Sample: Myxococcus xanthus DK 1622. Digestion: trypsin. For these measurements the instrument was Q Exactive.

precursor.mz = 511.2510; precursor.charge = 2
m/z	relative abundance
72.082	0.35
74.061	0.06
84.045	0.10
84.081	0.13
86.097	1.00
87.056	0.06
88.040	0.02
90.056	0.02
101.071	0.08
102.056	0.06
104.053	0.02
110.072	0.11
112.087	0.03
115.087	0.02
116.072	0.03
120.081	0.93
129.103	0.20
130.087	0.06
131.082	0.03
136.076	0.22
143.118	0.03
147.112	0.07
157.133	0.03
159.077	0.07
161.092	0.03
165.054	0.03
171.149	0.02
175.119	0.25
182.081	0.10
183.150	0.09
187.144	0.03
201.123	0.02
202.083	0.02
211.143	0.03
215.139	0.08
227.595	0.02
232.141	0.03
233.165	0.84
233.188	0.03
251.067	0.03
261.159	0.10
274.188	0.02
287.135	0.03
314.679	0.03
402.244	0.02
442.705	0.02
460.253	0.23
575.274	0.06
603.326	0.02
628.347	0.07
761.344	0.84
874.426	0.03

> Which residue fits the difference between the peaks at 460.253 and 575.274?
The match is aspartate (D): gap 115.021, residue mass 115.027.

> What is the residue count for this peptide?
9 amino acid residues.

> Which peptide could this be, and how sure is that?
FIGEDGVER - 0.98

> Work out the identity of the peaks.
72.082 (immonium V), 84.045 (immonium E-H2O), 86.097 (immonium L/I), 88.040 (immonium D), 102.056 (immonium E), 112.087 (immonium R-NH3), 120.081 (immonium F), 175.119 (y1), 233.165 (a2), 261.159 (b2), 287.135 (y2-NH3), 460.253 (y4), 575.274 (y5), 761.344 (y7), 874.426 (y8)

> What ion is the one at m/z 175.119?
The signal at m/z 175.119 corresponds to y1, namely the last residue (R), charge 1+.

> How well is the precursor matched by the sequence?
The m/z calculates to 511.2511, so the error is -0.2 ppm.

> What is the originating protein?
Lipoprotein (MXAN_7113, Q1CWJ7), residues 221 to 229.

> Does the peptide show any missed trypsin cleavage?
Zero missed sites.